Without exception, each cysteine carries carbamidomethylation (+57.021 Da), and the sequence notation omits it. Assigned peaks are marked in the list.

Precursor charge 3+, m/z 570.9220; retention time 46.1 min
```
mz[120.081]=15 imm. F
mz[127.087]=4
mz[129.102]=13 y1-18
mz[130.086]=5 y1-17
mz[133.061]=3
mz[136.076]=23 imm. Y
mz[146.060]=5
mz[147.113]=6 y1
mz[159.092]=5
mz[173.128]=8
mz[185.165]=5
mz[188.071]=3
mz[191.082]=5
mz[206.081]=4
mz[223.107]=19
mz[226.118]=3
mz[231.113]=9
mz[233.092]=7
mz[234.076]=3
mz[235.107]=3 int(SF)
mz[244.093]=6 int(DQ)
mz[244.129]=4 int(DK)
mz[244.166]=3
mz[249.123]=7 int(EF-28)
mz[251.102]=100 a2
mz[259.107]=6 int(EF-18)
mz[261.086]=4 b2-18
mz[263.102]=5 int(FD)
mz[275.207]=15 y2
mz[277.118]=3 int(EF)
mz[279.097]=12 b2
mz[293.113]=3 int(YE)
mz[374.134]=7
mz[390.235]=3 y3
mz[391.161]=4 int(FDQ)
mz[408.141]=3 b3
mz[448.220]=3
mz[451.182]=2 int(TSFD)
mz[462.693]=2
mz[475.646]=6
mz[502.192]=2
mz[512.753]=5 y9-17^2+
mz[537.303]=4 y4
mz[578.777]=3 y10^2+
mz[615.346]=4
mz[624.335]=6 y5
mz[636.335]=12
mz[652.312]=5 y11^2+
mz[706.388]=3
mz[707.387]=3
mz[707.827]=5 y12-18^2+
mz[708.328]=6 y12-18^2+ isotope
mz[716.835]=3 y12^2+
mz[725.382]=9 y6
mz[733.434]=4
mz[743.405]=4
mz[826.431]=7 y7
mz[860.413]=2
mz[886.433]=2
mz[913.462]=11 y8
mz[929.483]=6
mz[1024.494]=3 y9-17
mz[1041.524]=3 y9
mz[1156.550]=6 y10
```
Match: DYEFDQSTTSFDKK
P(correct): 99%
Molecular formula: C75H107N17O29
Error: +1.2 ppm
Intensity explained: 69%
Cleavages seen: 12 of 13
Protein's organism: Saccharomyces cerevisiae

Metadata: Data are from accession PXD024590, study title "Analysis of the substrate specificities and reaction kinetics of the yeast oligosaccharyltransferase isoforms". Source species: Saccharomyces cerevisiae. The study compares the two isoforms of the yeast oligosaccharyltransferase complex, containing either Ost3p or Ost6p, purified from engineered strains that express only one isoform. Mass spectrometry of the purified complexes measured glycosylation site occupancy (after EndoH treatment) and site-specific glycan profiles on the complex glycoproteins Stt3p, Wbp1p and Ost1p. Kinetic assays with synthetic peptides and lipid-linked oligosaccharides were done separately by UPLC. Immunopurified OST complexes (Ost4-1D4 tag) digested by FASP with trypsin; for site occupancy, peptides deglycosylated with EndoH; C18 ZipTip desalting; nanoLC C18 on Q Exactive, HCD data-dependent MS/MS (400–2000 m/z for occupancy, 800–2000 m/z for glycoprofiling). Sample details: strain: BY4742 derivative; material: purified oligosaccharyltransferase complex; genotype: OST3 complex only (ost6 deletion, OST3 overexpression, OST4-1D4 tag); extract: tryptic peptides, EndoH deglycosylated. Proteolysis: trypsin. The fragmentation method was HCD, and the measurements were made on Q Exactive.